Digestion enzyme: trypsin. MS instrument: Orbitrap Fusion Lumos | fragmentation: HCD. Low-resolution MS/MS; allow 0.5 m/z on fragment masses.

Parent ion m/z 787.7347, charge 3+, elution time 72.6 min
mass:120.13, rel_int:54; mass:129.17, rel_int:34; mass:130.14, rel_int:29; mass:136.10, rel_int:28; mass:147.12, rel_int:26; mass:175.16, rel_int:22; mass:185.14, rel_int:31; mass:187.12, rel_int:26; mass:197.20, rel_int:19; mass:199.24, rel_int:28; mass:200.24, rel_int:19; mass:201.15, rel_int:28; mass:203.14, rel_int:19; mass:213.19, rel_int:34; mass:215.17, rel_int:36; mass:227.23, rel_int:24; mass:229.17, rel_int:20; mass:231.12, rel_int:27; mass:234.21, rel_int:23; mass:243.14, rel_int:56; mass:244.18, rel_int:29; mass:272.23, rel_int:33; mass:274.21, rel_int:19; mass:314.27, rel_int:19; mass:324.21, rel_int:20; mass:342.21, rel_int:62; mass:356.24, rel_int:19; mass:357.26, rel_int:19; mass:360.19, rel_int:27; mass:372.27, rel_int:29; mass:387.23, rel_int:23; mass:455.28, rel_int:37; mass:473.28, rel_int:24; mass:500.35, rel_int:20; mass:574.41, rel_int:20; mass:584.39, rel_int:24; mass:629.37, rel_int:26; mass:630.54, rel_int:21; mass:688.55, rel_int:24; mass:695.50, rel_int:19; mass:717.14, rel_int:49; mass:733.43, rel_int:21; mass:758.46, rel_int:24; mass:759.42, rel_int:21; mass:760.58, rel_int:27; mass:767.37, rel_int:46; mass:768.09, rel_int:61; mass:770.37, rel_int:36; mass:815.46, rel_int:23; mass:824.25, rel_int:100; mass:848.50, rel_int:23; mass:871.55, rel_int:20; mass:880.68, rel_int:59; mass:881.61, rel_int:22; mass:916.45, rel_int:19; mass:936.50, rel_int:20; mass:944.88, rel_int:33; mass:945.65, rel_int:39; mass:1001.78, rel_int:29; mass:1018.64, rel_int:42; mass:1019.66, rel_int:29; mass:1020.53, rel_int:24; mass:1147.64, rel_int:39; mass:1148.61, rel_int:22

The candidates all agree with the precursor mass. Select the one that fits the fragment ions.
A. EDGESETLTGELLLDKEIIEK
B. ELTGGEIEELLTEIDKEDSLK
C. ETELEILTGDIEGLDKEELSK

Result: C, ETELEILTGDIEGLDKEELSK. Number of matched b and y ions: 4 for A, 5 for B and 18 for C.

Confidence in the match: 99%
Peak assignments: {"824.25": "y15²⁺", "342.21": "b3-H2O", "880.68": "y16²⁺", "717.14": "y13²⁺", "767.37": "y14²⁺", "1018.64": "y9", "1147.64": "y10", "455.28": "b4-H2O", "129.17": "y1-H2O", "944.88": "y17²⁺", "1019.66": "y9 iso1", "1001.78": "y18²⁺", "231.12": "b2", "360.19": "b3", "147.12": "y1", "473.28": "b4", "688.55": "y12²⁺", "234.21": "y2", "848.50": "y7", "1148.61": "y10 iso1", "733.43": "y6", "574.41": "y10²⁺", "203.14": "a2"}